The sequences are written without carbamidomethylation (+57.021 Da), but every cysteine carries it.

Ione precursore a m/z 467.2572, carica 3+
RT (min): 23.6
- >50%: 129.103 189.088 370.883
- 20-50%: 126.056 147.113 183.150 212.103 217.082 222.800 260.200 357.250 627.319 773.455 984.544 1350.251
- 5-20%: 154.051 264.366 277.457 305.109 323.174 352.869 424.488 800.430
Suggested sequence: SEAKPNPFATPLK
Estimated confidence: confident, 99%
Modifications: none; Calculated monoisotopic mass: 1398.7507 Da; Precursor mass error: -0.7 ppm; Matched intensity: 49%; Bond coverage: 6 of 12; From protein: Nucleoporin Nup159/Nup146 N-terminal domain-containing protein (SMACR_04904, A0A8S8ZPS7); Species: Sordaria macrospora; Residues the ladder does not order: S1-E2, A3-K4, P5-N6, P7-T10
Ions assigned: 147.113 = y1 | 260.200 = y2 | 357.250 = y3 | 773.455 = y7 | 984.544 = y9 | 217.082 = b2 | 129.103 = y1-18 | 189.088 = a2

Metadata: This one is from Sordaria macrospora. Sample details: genotype: wild type; medium: SWG medium. The peptides come from proteins digested with trypsin. Fragmentation was carried out by HCD, with Q Exactive HF as the instrument.